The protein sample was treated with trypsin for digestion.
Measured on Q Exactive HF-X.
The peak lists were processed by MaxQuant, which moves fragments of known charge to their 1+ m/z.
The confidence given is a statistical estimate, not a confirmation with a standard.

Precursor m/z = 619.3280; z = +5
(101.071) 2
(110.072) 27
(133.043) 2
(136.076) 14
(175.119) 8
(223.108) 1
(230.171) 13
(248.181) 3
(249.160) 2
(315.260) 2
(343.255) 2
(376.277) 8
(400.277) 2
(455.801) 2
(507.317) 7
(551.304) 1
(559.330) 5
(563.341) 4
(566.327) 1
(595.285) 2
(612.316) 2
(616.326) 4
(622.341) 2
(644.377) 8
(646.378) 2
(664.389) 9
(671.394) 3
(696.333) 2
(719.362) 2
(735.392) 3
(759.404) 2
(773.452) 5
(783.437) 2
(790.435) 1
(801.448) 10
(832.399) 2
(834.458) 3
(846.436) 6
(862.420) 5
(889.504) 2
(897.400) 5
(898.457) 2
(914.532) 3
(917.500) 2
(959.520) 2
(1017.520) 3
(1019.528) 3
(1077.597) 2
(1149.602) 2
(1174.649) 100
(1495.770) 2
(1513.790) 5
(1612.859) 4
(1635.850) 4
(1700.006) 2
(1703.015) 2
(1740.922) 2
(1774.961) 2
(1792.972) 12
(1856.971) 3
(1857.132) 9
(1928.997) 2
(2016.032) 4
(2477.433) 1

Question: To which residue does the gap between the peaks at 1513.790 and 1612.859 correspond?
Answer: It works out to 99.069, which fits valine (V) (residue mass 99.068).

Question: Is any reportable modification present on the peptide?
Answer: Yes, record a TMT 6/10/11-plex tag on the N-terminus.

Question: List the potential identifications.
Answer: (+229.16)-LGYTHLYSSTQVSVRPLQHTQYER
Confidence in the match: confident
Other candidates: none in contention

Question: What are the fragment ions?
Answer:
mz,ion
101.07,Q immonium
110.07,H immonium
136.08,Y immonium
175.12,y1
230.17,tag ion
315.26,a1
343.26,b1
400.28,b2
563.34,b3
595.29,y4
646.38,b4-H2O
664.39,b4
696.33,y5
773.45,a5
783.44,b5-H2O
801.45,b5
898.46,y22(3+)
914.53,b6
1077.60,b7
1495.77,y12-H2O
1513.79,y12
1612.86,y13
1740.92,y14
1929.00,y16
2016.03,y17

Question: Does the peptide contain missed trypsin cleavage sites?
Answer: No missed sites.